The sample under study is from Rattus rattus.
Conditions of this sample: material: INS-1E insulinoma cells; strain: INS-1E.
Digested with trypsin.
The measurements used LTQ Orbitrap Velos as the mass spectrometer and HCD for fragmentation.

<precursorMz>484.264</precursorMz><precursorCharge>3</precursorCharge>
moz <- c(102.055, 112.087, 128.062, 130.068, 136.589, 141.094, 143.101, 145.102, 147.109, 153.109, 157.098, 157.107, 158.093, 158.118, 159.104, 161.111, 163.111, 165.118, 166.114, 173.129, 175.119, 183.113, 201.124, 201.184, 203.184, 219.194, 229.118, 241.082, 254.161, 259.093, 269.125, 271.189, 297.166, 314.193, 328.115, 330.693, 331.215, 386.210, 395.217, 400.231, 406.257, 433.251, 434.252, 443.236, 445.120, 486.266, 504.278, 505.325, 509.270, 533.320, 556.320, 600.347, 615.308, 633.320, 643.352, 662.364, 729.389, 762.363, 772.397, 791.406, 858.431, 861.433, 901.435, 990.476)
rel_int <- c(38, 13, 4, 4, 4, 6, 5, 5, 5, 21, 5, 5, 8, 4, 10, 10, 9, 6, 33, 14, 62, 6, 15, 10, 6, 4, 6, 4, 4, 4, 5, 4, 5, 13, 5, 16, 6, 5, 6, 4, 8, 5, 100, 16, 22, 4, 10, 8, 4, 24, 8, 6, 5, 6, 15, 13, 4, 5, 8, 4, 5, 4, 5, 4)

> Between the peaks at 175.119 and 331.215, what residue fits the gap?
Observed 156.096, residue mass 156.101, matched to arginine (R).

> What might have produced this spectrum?
* (itraq8)-EVEESLERR | 99%

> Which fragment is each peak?
175.119: y1, 331.215: y2, 166.114: y2²⁺, 330.693: y5²⁺, 395.217: y6²⁺, 509.270: y8²⁺, 434.252: b1, 533.320: b2, 662.364: b3, 791.406: b4, 157.107: y1-H2O, 158.093: y1-NH3, 314.193: y2-NH3, 443.236: y3-NH3, 556.320: y4-NH3, 643.352: y5-NH3, 772.397: y6-NH3, 386.210: y6-H2O²⁺, 901.435: y7-NH3, 406.257: a1, 505.325: a2, 173.129: int. SL-CO, 183.113: int. SL-H2O, 201.124: int. SL, 229.118: int. VE, 241.082: int. EE-H2O, 259.093: int. EE, 486.266: int. SLER, 102.055: immonium E, 112.087: immonium R-NH3

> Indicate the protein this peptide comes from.
E3 ubiquitin-protein transferase MAEA (Maea, Q5RKJ1, Rattus norvegicus), residues 165 to 173.